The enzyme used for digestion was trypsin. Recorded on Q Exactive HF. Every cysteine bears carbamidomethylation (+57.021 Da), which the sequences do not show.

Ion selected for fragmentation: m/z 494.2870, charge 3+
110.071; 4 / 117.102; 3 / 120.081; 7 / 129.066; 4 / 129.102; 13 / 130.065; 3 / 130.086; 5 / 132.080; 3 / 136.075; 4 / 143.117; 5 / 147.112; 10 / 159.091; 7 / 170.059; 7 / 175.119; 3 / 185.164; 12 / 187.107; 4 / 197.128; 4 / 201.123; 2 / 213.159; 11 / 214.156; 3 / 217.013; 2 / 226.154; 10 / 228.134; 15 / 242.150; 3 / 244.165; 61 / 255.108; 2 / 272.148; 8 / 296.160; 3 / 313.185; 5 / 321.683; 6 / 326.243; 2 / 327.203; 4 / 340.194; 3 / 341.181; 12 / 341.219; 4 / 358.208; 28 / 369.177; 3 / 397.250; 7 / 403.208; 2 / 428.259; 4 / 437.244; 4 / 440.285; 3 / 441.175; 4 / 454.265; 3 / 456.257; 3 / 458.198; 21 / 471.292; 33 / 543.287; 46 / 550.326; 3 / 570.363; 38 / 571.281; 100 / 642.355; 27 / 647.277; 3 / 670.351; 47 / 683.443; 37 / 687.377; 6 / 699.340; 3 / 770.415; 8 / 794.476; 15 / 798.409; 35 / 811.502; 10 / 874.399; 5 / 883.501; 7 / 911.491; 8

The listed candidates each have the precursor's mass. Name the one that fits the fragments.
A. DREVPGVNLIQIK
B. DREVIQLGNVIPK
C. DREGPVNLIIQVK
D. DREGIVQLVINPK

Best fit: D

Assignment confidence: confident, 99%
Assignments:
ion	m/z
y1-H2O	129.102
y1-NH3	130.086
y1	147.112
int IV-CO	185.164
int IV	213.159
int QL-CO	214.156
y2-H2O	226.154
int VQ	228.134
int QL	242.150
y2	244.165
b2-NH3	255.108
int LVI	326.243
int VIN	327.203
y3-NH3	341.181
int IVQ	341.219
y3	358.208
int VQLV	440.285
b4-NH3	441.175
y4-NH3	454.265
int REGI	456.257
b4	458.198
y4	471.292
a5	543.287
y5	570.363
b5	571.281
a6	642.355
b6	670.351
y6	683.443
a7	770.415
y7-NH3	794.476
b7	798.409
y7	811.502
a8	883.501
b8	911.491